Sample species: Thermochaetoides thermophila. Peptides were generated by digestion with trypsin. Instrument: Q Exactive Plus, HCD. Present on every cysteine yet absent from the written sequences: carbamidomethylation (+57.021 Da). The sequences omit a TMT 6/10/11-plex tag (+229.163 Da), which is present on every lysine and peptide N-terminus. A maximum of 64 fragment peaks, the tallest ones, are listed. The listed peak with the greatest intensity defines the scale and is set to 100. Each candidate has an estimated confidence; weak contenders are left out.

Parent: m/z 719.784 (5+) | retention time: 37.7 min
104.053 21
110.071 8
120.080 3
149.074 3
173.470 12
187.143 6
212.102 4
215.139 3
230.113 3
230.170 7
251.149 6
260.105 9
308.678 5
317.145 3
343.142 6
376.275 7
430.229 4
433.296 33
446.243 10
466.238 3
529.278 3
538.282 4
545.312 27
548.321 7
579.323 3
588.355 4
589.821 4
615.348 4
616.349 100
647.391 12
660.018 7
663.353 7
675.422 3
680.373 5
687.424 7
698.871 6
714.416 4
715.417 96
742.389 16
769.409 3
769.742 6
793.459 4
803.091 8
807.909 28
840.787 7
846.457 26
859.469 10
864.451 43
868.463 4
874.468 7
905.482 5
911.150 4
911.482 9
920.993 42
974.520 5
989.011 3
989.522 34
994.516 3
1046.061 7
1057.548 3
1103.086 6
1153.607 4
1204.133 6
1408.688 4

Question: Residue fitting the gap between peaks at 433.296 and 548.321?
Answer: They sit 115.025 apart, and that matches asparagine (N) with deamidation (residue mass 115.027).

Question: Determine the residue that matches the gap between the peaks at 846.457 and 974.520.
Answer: Difference 128.063, in line with glutamine (Q) (residue mass 128.059).

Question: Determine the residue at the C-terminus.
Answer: Lysine, K.

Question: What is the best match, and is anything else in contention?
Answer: SEVAVMQTLTTNIHLLMSAFYRPDVN(deam)GK
How sure: 99%

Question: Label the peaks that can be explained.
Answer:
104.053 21 M immonium
110.071 8 H immonium
120.080 3 F immonium
149.074 3 none
173.470 12 none
187.143 6 int TL-CO
212.102 4 int QT-H2O
215.139 3 int TL
230.113 3 int QT
230.170 7 cleaved tag
251.149 6 int IH
260.105 9 int MQ
308.678 5 none
317.145 3 int TTN
343.142 6 none
376.275 7 y1
430.229 4 int LTTN
433.296 33 y2
446.243 10 b2
466.238 3 int TNIH
529.278 3 none
538.282 4 none
545.312 27 b3
548.321 7 y3
579.323 3 none
588.355 4 a4
589.821 4 y8++
615.348 4 none
616.349 100 b4
647.391 12 y4
660.018 7 y15+++
663.353 7 y9++
675.422 3 none
680.373 5 none
687.424 7 a5
698.871 6 y10++
714.416 4 none
715.417 96 b5
742.389 16 y11++
769.409 3 y18+++
769.742 6 y18+++ isotope
793.459 4 none
803.091 8 y19+++
807.909 28 y12++
840.787 7 y20+++
846.457 26 b6
859.469 10 y6
864.451 43 y13++
868.463 4 none
874.468 7 y21+++
905.482 5 none
911.150 4 none
911.482 9 none
920.993 42 y14++
974.520 5 b7
989.011 3 none
989.522 34 y15++
994.516 3 none
1046.061 7 y16++
1057.548 3 b8-H2O
1103.086 6 y17++
1153.607 4 y18++
1204.133 6 y19++
1408.688 4 none

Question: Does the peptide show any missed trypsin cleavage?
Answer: It has none.

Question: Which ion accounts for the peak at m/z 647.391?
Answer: The peak at m/z 647.391 is assigned to y4, which represents the last 4 residues (VNGK), charge 1+.

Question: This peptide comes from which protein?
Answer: Kynureninase (BNA5, G0S6V5, Chaetomium thermophilum), residues 131 to 158.